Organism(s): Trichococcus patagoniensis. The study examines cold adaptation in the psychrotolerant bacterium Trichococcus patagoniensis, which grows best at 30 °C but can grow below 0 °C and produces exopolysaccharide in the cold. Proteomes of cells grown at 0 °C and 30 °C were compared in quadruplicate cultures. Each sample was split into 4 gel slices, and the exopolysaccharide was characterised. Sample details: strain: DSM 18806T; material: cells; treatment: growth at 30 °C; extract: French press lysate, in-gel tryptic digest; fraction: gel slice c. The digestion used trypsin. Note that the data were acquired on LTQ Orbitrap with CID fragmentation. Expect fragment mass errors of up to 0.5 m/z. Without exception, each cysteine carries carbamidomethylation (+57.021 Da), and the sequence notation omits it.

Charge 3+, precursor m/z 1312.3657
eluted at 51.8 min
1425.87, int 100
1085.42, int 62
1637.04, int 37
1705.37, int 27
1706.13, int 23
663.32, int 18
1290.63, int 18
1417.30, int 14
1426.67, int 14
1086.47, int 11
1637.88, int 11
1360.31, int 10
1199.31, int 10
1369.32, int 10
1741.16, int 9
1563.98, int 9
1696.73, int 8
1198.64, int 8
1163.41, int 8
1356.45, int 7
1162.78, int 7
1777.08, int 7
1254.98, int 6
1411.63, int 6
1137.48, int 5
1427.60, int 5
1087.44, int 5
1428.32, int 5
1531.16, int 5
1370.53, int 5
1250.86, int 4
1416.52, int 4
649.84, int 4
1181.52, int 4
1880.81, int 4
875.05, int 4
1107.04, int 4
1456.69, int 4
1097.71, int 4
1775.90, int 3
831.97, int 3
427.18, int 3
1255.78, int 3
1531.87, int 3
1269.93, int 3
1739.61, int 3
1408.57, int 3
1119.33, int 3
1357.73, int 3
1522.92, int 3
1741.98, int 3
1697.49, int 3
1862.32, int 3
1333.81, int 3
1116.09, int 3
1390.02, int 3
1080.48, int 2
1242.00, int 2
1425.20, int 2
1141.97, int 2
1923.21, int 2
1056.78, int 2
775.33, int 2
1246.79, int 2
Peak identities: 663.32 y(5) | 1085.42 y(9) | 1198.64 y(10) +I | 1356.45 y(12) +SA | 1080.48 y(19)++ | 1456.69 y(25)++ | 1563.98 y(27)++ +DV | 1705.37 y(30)++ +PAD | 1741.16 y(31)++ +A | 1775.90 b(16) | 1290.63 b(23)++ | 1333.81 b(24)++ +S | 1369.32 b(25)++ +A | 1425.87 b(26)++ +I | 1637.04 b(30)++ | 1880.81 b(34)++ | 1181.52 y(10)-NH3 | 1411.63 b(13)-NH3 | 1360.31 b(25)-H2O++ | 427.18 a(4) | 1696.73 y(30)-H2O++ or y(30)-NH3++ | 1086.47 y(9) isotope
Putative IDs:
1) LVELAPADDVYNKPLHPYTESLLSAIPLPDPVYER (confidence 90%)
Modified residues: none
Elemental formula: C182H280N42O55
Theoretical neutral mass: 3934.0404 Da
Mass error: +8.9 ppm
Intensity explained: 64%
Bonds covered: 11 of 34
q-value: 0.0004
Protein: Oligopeptide transport system ATP-binding protein (C8U37_10838, A0A2T5IKX5)
Location: 235-269
Protein's organism: Trichococcus patagoniensis
Neutral mass: 3934.075 Da
Order not shown by the fragments: L1-L4, P6-D8, D9-V10, Y11-H16, P17-L23, P27-D30, P31-E34